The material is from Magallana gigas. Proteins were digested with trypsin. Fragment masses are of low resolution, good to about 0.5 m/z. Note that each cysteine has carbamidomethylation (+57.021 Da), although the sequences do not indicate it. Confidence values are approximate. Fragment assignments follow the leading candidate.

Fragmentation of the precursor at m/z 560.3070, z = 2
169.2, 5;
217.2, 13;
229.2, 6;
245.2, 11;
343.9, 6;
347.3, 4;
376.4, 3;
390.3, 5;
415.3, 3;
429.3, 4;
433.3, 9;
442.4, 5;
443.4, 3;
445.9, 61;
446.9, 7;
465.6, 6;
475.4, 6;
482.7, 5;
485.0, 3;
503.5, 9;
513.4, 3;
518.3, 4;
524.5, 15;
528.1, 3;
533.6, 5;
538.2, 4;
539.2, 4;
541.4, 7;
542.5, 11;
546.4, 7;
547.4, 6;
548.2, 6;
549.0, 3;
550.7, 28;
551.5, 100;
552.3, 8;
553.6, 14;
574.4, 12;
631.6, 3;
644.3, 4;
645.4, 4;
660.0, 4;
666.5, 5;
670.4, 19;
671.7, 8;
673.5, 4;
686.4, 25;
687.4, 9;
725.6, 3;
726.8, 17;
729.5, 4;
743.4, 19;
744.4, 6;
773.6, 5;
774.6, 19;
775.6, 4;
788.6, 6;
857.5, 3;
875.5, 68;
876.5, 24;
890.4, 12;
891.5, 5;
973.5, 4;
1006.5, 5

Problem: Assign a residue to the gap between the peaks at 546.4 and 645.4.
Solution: With a residue mass of 99.1, valine (V) matches the gap of 99.0.

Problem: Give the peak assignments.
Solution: 347.3 (y3), 475.4 (y4), 574.4 (y5), 673.5 (y6), 788.6 (y7), 875.5 (y8), 1006.5 (y9), 245.2 (b2), 546.4 (b5), 645.4 (b6), 973.5 (b9), 229.2 (y2-NH3), 217.2 (a2), 551.5 (prec-H2O^2+), 876.5 (y8 isotope)

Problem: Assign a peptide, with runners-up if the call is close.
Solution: IMSDVVQTVK
Probability: 99%